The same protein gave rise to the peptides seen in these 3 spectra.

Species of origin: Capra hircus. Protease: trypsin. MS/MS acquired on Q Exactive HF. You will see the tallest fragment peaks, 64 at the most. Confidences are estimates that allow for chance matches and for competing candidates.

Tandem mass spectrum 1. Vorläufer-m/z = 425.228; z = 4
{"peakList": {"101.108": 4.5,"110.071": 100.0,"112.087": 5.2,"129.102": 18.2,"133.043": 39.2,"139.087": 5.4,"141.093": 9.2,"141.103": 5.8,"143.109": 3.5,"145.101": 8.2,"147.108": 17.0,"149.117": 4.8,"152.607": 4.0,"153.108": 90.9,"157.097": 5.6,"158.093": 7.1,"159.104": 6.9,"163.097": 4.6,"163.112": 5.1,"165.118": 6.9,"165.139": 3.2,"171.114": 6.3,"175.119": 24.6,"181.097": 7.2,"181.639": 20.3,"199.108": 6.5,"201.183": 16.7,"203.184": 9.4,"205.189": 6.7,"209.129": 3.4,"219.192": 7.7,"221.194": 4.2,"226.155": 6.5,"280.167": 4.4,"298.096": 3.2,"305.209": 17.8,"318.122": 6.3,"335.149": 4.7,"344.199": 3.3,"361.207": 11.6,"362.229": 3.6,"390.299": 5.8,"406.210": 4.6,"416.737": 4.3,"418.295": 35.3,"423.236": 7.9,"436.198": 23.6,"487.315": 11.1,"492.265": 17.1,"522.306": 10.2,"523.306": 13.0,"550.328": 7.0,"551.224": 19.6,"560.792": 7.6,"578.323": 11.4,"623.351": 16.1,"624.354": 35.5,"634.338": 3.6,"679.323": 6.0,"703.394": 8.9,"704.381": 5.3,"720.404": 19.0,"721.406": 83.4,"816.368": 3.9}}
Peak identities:
110.07	immonium H
112.09	immonium R-NH3
133.04	immonium C(cam)
158.09	y1-NH3
175.12	y1
318.12	y2-NH3
335.15	y2
390.30	a1
418.30	b1
436.20	y3
492.27	y5^2
550.33	a2
551.22	y4
560.79	y6^2
578.32	b2
623.35	b5-NH3^2
What it could be:
* (+304.21)-LC(+57.02)HK(+304.21)DTC(+57.02)R: 0.99

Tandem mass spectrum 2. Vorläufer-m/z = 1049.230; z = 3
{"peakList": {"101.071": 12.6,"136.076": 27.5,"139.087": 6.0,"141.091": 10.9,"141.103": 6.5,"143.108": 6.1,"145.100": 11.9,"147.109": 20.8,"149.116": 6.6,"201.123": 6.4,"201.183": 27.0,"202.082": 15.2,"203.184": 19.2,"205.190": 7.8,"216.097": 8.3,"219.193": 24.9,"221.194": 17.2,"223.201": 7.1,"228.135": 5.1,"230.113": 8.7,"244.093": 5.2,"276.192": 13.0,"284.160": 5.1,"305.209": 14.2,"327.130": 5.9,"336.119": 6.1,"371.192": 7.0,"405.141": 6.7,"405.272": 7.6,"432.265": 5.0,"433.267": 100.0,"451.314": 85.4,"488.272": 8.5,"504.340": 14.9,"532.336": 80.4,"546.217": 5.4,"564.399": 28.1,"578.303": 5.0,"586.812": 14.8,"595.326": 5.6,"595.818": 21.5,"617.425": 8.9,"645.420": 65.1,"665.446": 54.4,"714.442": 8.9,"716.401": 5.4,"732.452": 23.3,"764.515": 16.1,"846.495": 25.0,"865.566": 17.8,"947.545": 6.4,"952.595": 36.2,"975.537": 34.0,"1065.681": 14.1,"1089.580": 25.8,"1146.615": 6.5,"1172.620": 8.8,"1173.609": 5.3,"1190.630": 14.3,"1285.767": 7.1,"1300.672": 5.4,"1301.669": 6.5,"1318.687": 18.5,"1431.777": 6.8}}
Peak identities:
101.07	immonium Q
136.08	immonium Y
201.12	int(LS)
202.08	int(SN)
216.10	int(NT)
228.14	int(LN)
230.11	int(TQ)
244.09	int(NE)
305.21	tag ion
405.27	a1
433.27	b1
451.31	y1
504.34	a2
532.34	b2
564.40	y2
617.43	a3
645.42	b3
665.45	y3
714.44	b4-H2O
732.45	b4
764.52	y4
846.50	b5
865.57	y5
947.55	a6
952.60	y6
975.54	b6
1065.68	y7
1089.58	b7
1172.62	b8-H2O
1173.61	b8-NH3
1190.63	b8
1285.77	y9
1300.67	b9-H2O
1301.67	b9-NH3
1318.69	b9
1431.78	b10
What it could be:
* (+304.21)-QVLSNENTQLNSNNGYLSTVTIK(+304.21): 0.99

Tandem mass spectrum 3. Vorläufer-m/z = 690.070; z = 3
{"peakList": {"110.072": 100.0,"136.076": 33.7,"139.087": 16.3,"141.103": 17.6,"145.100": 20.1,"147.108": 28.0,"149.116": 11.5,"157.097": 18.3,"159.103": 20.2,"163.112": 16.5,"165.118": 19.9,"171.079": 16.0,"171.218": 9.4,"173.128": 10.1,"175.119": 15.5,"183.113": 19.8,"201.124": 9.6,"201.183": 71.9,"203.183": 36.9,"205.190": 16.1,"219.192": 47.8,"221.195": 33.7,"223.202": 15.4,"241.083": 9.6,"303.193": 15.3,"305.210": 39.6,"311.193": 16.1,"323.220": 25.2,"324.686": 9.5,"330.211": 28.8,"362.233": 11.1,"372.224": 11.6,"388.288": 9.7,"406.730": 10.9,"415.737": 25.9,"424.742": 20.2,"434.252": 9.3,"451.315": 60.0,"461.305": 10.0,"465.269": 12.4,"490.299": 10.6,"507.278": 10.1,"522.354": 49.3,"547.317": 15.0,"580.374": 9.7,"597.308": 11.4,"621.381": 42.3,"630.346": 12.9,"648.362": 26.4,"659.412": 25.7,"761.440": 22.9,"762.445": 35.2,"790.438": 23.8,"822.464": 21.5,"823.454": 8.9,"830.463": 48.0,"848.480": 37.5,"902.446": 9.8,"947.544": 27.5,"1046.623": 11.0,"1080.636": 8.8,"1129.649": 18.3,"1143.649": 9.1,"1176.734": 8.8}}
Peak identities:
110.07	immonium H
136.08	immonium Y
305.21	tag ion
330.21	y3^2
362.23	b1
451.32	y1
490.30	b2
522.35	y2
547.32	b3
630.35	b4-H2O
648.36	b4
659.41	y3
761.44	b5
822.46	y4
830.46	b6-H2O
848.48	b6
947.54	b7
1046.62	b8
1129.65	b9-H2O
What it could be:
* (+304.21)-GQGTLSVVTVYHAK(+304.21): 0.99

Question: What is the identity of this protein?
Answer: Complement C3 (C3, Q2UVX4, Bos taurus).